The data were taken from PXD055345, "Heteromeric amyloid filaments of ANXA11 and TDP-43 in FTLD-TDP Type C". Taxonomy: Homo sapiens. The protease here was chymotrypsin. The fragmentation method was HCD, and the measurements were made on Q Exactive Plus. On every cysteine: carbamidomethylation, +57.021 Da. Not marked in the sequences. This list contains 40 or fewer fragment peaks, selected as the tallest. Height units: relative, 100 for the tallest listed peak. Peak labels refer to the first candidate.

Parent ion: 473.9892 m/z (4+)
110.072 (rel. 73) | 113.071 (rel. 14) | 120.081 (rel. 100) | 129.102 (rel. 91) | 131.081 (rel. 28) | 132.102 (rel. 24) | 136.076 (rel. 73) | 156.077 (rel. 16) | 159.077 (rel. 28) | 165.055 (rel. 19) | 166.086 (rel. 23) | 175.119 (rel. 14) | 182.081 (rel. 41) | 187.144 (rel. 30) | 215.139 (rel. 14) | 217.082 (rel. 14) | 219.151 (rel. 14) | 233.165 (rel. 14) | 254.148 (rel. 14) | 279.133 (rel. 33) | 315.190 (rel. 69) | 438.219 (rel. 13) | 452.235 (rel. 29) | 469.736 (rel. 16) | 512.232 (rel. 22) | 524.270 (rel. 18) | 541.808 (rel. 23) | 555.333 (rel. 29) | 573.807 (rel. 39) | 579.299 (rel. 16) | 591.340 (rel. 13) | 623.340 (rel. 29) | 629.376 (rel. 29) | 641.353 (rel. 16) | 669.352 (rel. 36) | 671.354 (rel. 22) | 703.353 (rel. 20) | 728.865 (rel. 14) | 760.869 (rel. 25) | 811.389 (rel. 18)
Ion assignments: 175.119 y1 +R, 629.376 y5, 315.190 y5²⁺, 524.270 y8²⁺ +M(ox)RD, 573.807 y9²⁺ +V, 623.340 y10²⁺ +V, 703.353 y11²⁺ +C, 760.869 y12²⁺ +D, 811.389 y13²⁺ +T, 159.077 b2 +GT, 541.808 y9-CH4SO²⁺, 591.340 y10-CH4SO²⁺, 671.354 y11-CH4SO²⁺, 728.865 y12-CH4SO²⁺, 254.148 b3-H2O, 131.081 a2, 469.736 prec-NH3⁴⁺
Best hit: GTLTDCVVM(ox)RDPQTKR - 99%
PTMs: oxidation on M9
Chemical formula: C76H133N25O27S2
Theoretical neutral mass: 1891.9244 Da
Error: +1.7 ppm
Explained intensity: 36%
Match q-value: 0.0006
Organism: Homo sapiens
Specificity: one end was not made by the enzyme
Residues whose order the peaks leave open: G1-T2, M9-D11, P12-K15